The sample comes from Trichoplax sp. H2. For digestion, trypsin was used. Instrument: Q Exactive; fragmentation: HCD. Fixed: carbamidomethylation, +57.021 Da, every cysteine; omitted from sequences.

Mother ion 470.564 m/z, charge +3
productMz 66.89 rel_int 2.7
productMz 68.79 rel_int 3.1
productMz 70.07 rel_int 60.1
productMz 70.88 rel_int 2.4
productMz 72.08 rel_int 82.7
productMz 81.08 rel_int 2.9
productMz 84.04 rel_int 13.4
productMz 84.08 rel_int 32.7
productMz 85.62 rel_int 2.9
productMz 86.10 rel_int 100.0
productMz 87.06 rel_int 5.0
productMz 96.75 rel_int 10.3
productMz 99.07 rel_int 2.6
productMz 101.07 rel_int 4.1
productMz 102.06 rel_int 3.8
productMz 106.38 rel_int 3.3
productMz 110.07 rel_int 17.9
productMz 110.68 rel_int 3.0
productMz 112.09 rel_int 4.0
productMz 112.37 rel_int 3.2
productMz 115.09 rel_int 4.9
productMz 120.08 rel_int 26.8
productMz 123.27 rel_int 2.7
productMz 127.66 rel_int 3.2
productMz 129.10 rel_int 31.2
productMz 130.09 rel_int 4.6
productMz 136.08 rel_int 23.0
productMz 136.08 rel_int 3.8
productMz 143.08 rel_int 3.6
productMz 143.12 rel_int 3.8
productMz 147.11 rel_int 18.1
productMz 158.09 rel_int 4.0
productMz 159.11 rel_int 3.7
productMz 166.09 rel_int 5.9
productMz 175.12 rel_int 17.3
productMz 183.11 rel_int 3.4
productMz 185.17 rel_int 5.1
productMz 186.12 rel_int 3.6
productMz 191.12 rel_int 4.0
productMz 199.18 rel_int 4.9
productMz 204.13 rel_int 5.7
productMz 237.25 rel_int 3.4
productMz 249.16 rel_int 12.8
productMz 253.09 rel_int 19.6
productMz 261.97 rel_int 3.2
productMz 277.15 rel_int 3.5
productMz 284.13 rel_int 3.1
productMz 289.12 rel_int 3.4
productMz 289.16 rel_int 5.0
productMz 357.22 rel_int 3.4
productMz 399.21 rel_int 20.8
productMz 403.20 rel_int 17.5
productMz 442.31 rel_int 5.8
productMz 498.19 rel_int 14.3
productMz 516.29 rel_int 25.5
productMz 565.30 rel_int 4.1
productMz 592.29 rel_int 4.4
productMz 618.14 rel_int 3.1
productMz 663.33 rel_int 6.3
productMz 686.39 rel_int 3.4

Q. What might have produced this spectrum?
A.
  SAHDSPEAVLNNR 0.98

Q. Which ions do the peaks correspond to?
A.
P immonium	70.07
V immonium	72.08
E-18 immonium	84.04
L/I immonium	86.10
N immonium	87.06
E immonium	102.06
H immonium	110.07
R-17 immonium	112.09
y1-17	158.09
y1	175.12
internal HD	253.09
b6-18^2	289.12
y2	289.16
y7-18^2	399.21
y3	403.20
b5	498.19
y4	516.29
y6	686.39